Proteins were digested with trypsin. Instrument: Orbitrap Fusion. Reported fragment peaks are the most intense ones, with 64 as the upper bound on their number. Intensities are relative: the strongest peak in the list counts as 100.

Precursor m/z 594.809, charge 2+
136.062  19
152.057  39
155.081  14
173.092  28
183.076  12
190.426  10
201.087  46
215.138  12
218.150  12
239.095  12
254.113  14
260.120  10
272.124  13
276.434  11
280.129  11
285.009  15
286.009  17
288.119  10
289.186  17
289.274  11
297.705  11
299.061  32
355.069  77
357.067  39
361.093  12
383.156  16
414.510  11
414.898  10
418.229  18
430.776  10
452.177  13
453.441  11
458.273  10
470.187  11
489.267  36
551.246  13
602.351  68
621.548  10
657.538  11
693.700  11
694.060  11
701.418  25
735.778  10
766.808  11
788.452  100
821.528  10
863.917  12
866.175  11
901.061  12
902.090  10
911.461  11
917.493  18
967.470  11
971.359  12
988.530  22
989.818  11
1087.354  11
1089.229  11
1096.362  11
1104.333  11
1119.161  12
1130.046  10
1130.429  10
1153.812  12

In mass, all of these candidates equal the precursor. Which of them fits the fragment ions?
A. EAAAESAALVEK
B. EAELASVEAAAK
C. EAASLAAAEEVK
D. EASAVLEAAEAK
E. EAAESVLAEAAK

Option E. A count of matched b and y ions gives 4 for A, 5 for B, 4 for C, 6 for D and 11 for E.

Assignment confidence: 99%
Identified fragments: 173.092 = a2, 183.076 = b2-18, 201.087 = b2, 218.150 = y2, 254.113 = b3-18, 272.124 = b3, 288.119 = internal-AES, 289.186 = y3, 383.156 = b4-18, 418.229 = y4, 470.187 = b5-18, 489.267 = y5, 602.351 = y6, 701.418 = y7, 788.452 = y8, 917.493 = y9, 988.530 = y10